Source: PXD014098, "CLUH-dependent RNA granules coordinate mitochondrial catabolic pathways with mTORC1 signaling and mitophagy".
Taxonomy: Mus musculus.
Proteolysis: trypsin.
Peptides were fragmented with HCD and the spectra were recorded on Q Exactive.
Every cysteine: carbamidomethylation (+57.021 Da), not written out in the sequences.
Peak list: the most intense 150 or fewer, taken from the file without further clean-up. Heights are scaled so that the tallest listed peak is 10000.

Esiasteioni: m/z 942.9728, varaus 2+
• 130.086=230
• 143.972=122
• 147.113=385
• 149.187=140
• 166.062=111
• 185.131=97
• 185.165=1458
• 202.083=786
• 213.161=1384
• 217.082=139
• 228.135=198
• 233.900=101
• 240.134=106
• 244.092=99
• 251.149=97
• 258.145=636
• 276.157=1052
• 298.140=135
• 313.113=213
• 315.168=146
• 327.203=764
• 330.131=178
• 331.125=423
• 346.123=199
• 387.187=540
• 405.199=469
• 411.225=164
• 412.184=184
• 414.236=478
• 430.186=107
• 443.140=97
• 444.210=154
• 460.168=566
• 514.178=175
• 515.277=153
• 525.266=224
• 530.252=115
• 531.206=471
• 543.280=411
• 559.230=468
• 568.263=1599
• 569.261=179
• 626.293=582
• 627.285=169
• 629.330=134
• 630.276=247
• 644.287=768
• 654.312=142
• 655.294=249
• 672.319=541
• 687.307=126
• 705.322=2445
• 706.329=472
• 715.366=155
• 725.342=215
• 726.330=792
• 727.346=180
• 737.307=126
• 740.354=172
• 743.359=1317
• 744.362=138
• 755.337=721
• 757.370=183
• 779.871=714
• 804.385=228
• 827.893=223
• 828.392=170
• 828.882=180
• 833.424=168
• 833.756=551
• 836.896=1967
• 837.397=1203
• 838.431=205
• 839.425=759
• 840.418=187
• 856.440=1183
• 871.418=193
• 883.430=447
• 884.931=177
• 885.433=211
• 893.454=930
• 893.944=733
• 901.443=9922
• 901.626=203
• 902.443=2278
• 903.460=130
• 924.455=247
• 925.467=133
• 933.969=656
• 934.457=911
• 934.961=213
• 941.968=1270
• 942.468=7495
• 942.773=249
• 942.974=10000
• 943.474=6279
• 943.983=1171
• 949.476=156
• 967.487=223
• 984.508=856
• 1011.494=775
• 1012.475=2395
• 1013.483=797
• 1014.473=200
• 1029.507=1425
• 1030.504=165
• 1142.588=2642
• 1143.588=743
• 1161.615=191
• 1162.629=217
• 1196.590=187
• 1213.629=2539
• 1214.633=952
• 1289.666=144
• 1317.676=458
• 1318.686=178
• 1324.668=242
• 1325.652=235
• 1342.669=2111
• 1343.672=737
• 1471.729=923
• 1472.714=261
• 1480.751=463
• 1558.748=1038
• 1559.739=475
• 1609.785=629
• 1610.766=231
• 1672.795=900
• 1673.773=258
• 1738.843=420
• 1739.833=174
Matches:
* VLNSQ[Deamidated]EALQPVHYEEK (prob. 99%)
PTMs: deamidation on Q5
Calculated mass: 1883.9265 Da
Error: +2.4 ppm
Explained intensity: 81%
Backbone bonds with an ion: 14 of 15
Protein: Amine oxidase [flavin-containing] B (Maob, Q8BW75)
Neutral mass: 1883.931 Da
Stretches of unproven order: V1-L2
Labelled peaks:
942.974,prec(2+)
901.443,y7
943.474,prec(2+) iso1
1142.588,y9
1213.629,y10
705.322,y5
1012.475,y8-NH3
902.443,y7 iso1
1342.669,y11
836.896,y14(2+)
568.263,y4
185.165,a2
1029.507,y8
213.161,b2
743.359,b7
837.397,y14(2+) iso1
856.440,b8
943.983,prec(2+) iso2
276.157,y2
1558.748,y13
1214.633,y10 iso1
1471.729,y12
934.457,prec-NH3(2+)
1672.795,y14
984.508,b9
1013.483,y8-NH3 iso1
726.330,b7-NH3
202.083,int(NS)
1011.494,y8-H2O
327.203,b3
839.425,b8-NH3
1143.588,y9 iso1
1343.672,y11 iso1
755.337,int(PVHYEE)
779.871,y13(2+)
933.969,prec-H2O(2+)
258.145,y2-H2O
1609.785,b14
626.293,int(PVHYE)
460.168,int(NSQ[Deamidated]E)
672.319,b6
387.187,y3-H2O
414.236,b4
1559.739,y13 iso1
706.329,y5 iso1
405.199,y3
1480.751,b13
1317.676,b12
883.430,y7-H2O
331.125,int(NSQ[Deamidated])
1738.843,b15
543.280,b5
147.113,y1
655.294,b6-NH3
1324.668,y11-H2O
1325.652,y11-NH3
130.086,y1-NH3
804.385,y6
525.266,b5-H2O
827.893,y14-H2O(2+)
967.487,b9-NH3
1162.629,b11-H2O
725.342,b7-H2O
313.113,int(NSQ[Deamidated]-H2O)
934.961,prec-NH3(2+) iso1
885.433,y15-NH3(2+) iso1
838.431,b8-H2O
346.123,int(SQ[Deamidated]E)
228.135,int(LN)
1196.590,y10-NH3
727.346,y12-H2O(2+)
569.261,y4 iso1
1318.686,b12 iso1
330.131,int(Q[Deamidated]EA)
884.931,y15-NH3(2+)
1739.833,b15 iso1
828.392,y14-H2O(2+) iso1
1030.504,y8 iso1
715.366,a7
444.210,int(LNSQ[Deamidated])
315.168,int(LNS)
654.312,b6-H2O
217.082,int(SQ[Deamidated])
744.362,b7 iso1
687.307,y5-H2O